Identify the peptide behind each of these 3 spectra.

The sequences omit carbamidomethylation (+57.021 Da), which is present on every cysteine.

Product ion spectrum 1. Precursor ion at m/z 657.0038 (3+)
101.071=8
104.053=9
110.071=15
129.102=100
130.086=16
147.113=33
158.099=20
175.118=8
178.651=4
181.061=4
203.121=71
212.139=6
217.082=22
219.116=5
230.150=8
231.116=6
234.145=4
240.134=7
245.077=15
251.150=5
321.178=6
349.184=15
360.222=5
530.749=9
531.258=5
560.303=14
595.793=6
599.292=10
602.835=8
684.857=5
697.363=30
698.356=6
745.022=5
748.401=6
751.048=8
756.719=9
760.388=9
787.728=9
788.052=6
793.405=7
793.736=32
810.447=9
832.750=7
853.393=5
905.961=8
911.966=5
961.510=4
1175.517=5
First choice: DETKKTQNDVLHAENVK
Match confidence: 0.99
Monoisotopic mass: 1967.9912 Da | Cleavages seen: 8 of 16
Labelled peaks: {"147.113": "y1", "360.222": "y3", "560.303": "y5", "697.363": "y6", "349.184": "y6^2", "810.447": "y7", "748.401": "y13^2", "245.077": "b2", "530.749": "b9^2", "129.102": "y1-H2O", "130.086": "y1-NH3", "217.082": "a2", "101.071": "imm Q", "110.071": "imm H"}

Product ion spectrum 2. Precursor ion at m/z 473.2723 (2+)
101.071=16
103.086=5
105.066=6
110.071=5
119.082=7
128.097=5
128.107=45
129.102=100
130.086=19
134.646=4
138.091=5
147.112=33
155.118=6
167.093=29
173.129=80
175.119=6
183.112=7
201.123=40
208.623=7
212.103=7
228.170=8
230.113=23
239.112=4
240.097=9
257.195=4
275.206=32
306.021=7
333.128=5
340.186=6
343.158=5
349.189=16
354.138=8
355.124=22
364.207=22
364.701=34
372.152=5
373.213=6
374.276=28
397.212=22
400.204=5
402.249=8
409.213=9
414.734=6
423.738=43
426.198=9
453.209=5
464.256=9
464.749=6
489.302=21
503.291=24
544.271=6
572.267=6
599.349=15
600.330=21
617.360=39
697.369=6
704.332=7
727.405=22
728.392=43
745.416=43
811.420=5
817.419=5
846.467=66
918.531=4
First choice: VTQQDVKK
Match confidence: 0.99
Monoisotopic mass: 944.5291 Da | Cleavages seen: 7 of 7
Labelled peaks: {"147.112": "y1", "275.206": "y2", "374.276": "y3", "489.302": "y4", "617.360": "y5", "745.416": "y6", "373.213": "y6^2", "846.467": "y7", "423.738": "y7^2", "201.123": "b2", "572.267": "b5", "129.102": "y1-H2O", "130.086": "y1-NH3", "257.195": "y2-H2O", "599.349": "y5-H2O", "600.330": "y5-NH3", "727.405": "y6-H2O", "728.392": "y6-NH3", "364.207": "y6-H2O^2", "364.701": "y6-NH3^2", "414.734": "y7-H2O^2", "183.112": "b2-H2O", "173.129": "a2", "544.271": "a5", "212.103": "int TQ-H2O", "228.170": "int VK", "230.113": "int TQ", "343.158": "int QDV", "372.152": "int QQD", "101.071": "imm Q"}

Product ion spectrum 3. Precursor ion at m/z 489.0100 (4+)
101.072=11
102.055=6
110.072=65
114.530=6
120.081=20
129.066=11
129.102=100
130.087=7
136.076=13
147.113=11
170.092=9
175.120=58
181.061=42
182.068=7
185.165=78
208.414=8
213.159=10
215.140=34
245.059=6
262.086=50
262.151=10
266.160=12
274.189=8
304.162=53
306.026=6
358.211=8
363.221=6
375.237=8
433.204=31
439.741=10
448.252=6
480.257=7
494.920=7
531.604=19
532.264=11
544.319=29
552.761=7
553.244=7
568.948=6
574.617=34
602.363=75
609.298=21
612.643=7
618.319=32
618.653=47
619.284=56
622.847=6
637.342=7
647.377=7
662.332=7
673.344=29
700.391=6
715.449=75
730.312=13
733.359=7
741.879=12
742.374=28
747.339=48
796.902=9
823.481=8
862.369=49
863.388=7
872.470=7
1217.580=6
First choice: VLEQHKLNKDQWEER picked at isotope +1
Match confidence: 0.90
Monoisotopic mass: 1950.9912 Da | Cleavages seen: 12 of 14
Labelled peaks: {"175.120": "y1", "304.162": "y2", "433.204": "y3", "619.284": "y4", "747.339": "y5", "862.369": "y6", "552.761": "y8^2", "1217.580": "y9", "609.298": "y9^2", "673.344": "y10^2", "741.879": "y11^2", "494.920": "y11^3", "618.319": "y14^3", "213.159": "b2", "730.312": "y5-NH3", "733.359": "y11-NH3^2", "796.902": "y12-H2O^2", "185.165": "a2", "266.160": "int HK", "101.072": "imm Q", "102.055": "imm E", "110.072": "imm H", "618.653": "y14^3 13C", "742.374": "y11^2 13C"}

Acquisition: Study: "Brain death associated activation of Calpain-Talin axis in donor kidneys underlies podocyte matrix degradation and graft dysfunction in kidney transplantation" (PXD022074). The sample derives from Homo sapiens. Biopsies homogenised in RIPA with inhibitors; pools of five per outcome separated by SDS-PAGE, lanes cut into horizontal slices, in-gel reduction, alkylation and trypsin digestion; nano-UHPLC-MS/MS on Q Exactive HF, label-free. Protein digestion was performed with trypsin. Mass spectrometer used: Q Exactive HF.